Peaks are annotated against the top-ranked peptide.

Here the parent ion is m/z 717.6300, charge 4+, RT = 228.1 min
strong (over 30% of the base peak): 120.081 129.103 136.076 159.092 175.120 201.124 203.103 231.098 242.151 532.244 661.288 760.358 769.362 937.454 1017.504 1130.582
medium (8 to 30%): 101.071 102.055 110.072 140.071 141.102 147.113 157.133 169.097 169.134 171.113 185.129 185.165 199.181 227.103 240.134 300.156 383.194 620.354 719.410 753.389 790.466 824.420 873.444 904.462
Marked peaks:
1017.504 → y(9)
661.288 → y(5)
175.120 → y(1)
203.103 → a(2)
1130.582 → y(10)
760.358 → y(6)
231.098 → b(2)
532.244 → y(4)
101.071 → Q immonium
300.156 → a(3)
102.055 → E immonium
873.444 → y(7)
Top candidate: TEPTAQQNLALQLAEKLGSLVENNER with an M+1 precursor [90%]
Mods: none
Elemental formula: C121H204N36O44
Share of listed intensity explained: 37%
Bonds covered: 8 of 25
Measured neutral mass: 2866.491 Da (M+1 peak)
Order not fixed by the main ion series: T1-E2, P3-K16, G18-S19, N23-E25

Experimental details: Sample organism: Homo sapiens. The sample: material: fibroblast cells; treatment: interleukin 1-beta; extract: nuclear protein fraction; method: data-dependent LC-MS/MS, Q Exactive, label-free. The enzyme used for digestion was trypsin. Precursors were fragmented using HCD.